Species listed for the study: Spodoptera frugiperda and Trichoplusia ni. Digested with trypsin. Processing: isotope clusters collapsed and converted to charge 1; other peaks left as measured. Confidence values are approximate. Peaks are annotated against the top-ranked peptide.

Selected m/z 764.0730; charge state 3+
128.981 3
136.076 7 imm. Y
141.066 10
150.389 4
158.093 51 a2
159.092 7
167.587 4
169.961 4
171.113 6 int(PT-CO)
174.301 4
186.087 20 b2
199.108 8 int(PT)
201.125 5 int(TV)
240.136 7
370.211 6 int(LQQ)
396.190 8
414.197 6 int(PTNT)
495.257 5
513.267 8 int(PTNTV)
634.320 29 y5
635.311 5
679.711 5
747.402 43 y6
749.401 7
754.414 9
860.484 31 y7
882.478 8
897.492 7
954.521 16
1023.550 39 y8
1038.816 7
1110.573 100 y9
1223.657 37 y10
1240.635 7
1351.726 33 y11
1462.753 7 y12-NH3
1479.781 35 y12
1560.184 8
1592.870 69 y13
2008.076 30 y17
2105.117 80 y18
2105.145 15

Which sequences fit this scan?
  NAPTNTVLQQISYILSDREK (confidence 99%)

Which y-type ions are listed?
y5, y6, y7, y8, y9, y10, y11, y12, y13, y17 and y18.

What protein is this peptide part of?
Protein AATF (LOC113506159, A0A7E5WWA5, Trichoplusia ni), residues 390 to 409.

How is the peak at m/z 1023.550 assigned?
m/z 1023.550 is assigned as y8, that is, the last 8 residues (YILSDREK), charge 1+.

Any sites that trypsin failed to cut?
1, on the C-terminal side of R18.